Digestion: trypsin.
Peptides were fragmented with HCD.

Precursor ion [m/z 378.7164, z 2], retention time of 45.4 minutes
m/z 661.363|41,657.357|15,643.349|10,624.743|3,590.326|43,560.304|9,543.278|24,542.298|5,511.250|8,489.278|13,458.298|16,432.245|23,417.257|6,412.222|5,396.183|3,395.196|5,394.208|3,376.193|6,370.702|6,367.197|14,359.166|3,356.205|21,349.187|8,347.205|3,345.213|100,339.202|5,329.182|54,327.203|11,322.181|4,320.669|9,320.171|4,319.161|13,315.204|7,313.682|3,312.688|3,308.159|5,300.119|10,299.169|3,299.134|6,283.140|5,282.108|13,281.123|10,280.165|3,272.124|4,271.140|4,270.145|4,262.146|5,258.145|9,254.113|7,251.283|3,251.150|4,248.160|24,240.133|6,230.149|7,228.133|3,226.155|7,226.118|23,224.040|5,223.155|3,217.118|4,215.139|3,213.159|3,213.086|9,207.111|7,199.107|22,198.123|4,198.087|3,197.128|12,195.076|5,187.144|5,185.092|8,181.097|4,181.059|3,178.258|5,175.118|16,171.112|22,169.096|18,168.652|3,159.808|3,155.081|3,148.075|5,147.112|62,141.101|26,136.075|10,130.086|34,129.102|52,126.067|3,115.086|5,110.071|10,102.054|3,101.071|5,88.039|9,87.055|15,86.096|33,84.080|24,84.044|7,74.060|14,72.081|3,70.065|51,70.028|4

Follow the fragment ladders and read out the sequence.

The 2+ precursor at m/z 378.7164 corresponds to a neutral mass of 755.418 Da.

From the C-terminus, the y series, with water plus one proton (19.018) as its origin:
y1 147.112: +128.094 = K
y3 345.213: +198.101 = a gap that could be P + T
y4 432.245: +87.032 = S
y5 560.304: +128.059 = Q
y6 657.357: +97.053 = P
How far from the last y ion to MH+? 99.07 = V

b series, reading in from the N-terminus, initial value a proton (1.007):
b2 197.128: +196.121 = a gap that could be P + V
b4 412.222: +215.094 = a gap that could be N + T, or Q + S
Mass difference, last b ion to MH+ minus H2O: 326.19 = residues not identified by this step

From these steps alone: VPQS[198.101]K.

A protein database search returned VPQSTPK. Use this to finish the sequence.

198.101: TP, 198.100 by calculation
Peptide mass: 755.418 Da (calculated).

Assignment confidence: 85%
Alternatives: VPQSPTK [10%]
Peak assignments (best match): {"y3": 345.213, "y1": 147.112, "y6²⁺": 329.182, "y1-H2O": 129.102, "P immonium": 70.065, "y1-NH3": 130.086, "K-NH3 immonium": 84.080, "y5-NH3": 543.278, "y4": 432.245, "y6": 657.357, "T immonium": 74.060, "b2": 197.128, "y3-H2O": 327.203, "y5": 560.304, "y6-NH3²⁺": 320.669, "int. PQSTP": 511.250, "y2-H2O": 226.155, "Q-NH3 immonium": 84.044, "Q immonium": 101.071, "b3-NH3": 308.159, "y5-H2O": 542.298, "b4": 412.222, "b4-NH3": 395.196, "b4-H2O": 394.208, "V immonium": 72.081}